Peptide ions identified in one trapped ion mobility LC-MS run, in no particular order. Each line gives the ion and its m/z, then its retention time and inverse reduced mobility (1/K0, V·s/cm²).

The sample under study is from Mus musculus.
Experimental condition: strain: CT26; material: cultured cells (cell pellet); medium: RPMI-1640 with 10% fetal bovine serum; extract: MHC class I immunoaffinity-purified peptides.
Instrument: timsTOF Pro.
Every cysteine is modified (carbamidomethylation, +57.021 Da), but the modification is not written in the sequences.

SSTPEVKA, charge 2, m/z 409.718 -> 1/K0 0.747, RT 5.8 min
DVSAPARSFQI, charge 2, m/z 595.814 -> 1/K0 0.922, RT 20.3 min
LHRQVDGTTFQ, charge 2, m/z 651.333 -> 1/K0 0.966, RT 10.6 min
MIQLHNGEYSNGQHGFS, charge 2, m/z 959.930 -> 1/K0 1.189, RT 14.8 min
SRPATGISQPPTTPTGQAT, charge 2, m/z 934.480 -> 1/K0 1.147, RT 13.7 min
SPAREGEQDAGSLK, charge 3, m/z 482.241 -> 1/K0 0.792, RT 9.1 min
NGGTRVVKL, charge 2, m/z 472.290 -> 1/K0 0.849, RT 9.1 min
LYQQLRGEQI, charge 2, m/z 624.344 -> 1/K0 0.971, RT 15.8 min
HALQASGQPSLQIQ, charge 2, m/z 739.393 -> 1/K0 1.028, RT 16.6 min
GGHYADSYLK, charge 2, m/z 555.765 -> 1/K0 0.934, RT 12.8 min
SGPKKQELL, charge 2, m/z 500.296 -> 1/K0 0.867, RT 5.2 min
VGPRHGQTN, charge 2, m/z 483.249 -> 1/K0 0.824, RT 3.3 min
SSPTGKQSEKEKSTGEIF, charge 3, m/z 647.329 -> 1/K0 0.940, RT 10.3 min
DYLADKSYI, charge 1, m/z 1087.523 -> 1/K0 1.257, RT 19.7 min
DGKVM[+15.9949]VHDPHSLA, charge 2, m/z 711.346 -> 1/K0 1.019, RT 13.3 min
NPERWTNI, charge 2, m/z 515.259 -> 1/K0 0.847, RT 15.3 min
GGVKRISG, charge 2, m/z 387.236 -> 1/K0 0.765, RT 10.0 min
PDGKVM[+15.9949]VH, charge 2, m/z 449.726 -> 1/K0 0.809, RT 10.5 min
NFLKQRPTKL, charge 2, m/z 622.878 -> 1/K0 0.972, RT 11.3 min
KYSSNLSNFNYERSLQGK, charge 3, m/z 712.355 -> 1/K0 0.991, RT 15.1 min
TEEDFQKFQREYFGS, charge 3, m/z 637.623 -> 1/K0 0.835, RT 20.4 min
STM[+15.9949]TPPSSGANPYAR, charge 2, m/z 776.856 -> 1/K0 1.021, RT 11.4 min
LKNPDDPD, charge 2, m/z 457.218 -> 1/K0 0.786, RT 8.6 min
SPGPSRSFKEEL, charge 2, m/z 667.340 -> 1/K0 0.977, RT 12.8 min
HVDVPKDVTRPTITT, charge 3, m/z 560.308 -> 1/K0 0.883, RT 14.8 min
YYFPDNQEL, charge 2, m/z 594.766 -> 1/K0 0.913, RT 23.4 min
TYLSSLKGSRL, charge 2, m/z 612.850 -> 1/K0 1.003, RT 15.3 min
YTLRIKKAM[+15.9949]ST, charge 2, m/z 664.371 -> 1/K0 1.016, RT 10.4 min
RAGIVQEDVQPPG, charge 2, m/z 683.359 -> 1/K0 0.976, RT 15.1 min
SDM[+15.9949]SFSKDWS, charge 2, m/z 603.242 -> 1/K0 0.917, RT 15.3 min
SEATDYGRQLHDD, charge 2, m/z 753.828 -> 1/K0 1.026, RT 11.5 min
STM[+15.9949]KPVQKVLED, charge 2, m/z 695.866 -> 1/K0 0.982, RT 10.9 min
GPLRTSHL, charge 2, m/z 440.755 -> 1/K0 0.817, RT 8.7 min
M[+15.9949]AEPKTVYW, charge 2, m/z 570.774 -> 1/K0 0.958, RT 16.7 min
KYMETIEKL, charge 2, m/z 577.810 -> 1/K0 0.922, RT 15.3 min
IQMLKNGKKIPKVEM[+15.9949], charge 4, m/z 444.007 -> 1/K0 0.771, RT 11.6 min
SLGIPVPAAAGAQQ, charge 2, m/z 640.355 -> 1/K0 0.916, RT 23.2 min
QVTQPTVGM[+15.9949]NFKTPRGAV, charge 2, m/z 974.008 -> 1/K0 1.242, RT 15.3 min
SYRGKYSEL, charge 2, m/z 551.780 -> 1/K0 0.917, RT 10.1 min
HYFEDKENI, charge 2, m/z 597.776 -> 1/K0 0.953, RT 13.0 min
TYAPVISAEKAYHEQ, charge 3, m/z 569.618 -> 1/K0 0.919, RT 15.4 min
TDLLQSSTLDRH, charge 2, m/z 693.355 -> 1/K0 1.022, RT 15.4 min
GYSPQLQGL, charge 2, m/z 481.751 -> 1/K0 0.833, RT 21.1 min
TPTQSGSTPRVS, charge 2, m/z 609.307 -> 1/K0 0.930, RT 9.6 min